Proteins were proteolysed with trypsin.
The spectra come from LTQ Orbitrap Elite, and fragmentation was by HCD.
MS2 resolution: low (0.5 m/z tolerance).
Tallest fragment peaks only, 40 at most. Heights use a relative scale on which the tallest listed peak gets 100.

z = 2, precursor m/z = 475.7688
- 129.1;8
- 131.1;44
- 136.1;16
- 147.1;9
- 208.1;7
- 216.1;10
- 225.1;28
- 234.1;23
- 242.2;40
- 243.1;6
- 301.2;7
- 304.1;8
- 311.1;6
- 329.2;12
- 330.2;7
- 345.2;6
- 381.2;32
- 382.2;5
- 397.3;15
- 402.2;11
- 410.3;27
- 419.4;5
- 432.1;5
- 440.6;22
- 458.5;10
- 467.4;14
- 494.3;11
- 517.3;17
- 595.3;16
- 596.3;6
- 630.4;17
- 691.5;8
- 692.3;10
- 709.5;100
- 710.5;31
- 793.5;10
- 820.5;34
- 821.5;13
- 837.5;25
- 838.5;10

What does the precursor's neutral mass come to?
That works out to 949.523 Da: (m/z − 1.00728) × 2.

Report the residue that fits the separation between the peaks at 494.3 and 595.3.
The gap amounts to 101.0; the matching residue is threonine (T) at residue mass 101.0.

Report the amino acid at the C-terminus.
K (lysine).

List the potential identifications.
1) LQNTLFSK (near certain, 99%)

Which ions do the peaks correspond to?
129.1 y1-H2O; 147.1 y1; 216.1 y2-H2O; 225.1 b2-NH3; 234.1 y2; 242.2 b2; 381.2 y3; 382.2 y3 13C; 410.3 y7-H2O²⁺; 419.4 y7²⁺; 494.3 y4; 595.3 y5; 596.3 y5 13C; 691.5 y6-H2O; 692.3 y6-NH3; 709.5 y6; 710.5 y6 13C; 820.5 y7-NH3; 821.5 y7-NH3 13C; 837.5 y7; 838.5 y7 13C

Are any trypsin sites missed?
The peptide contains none.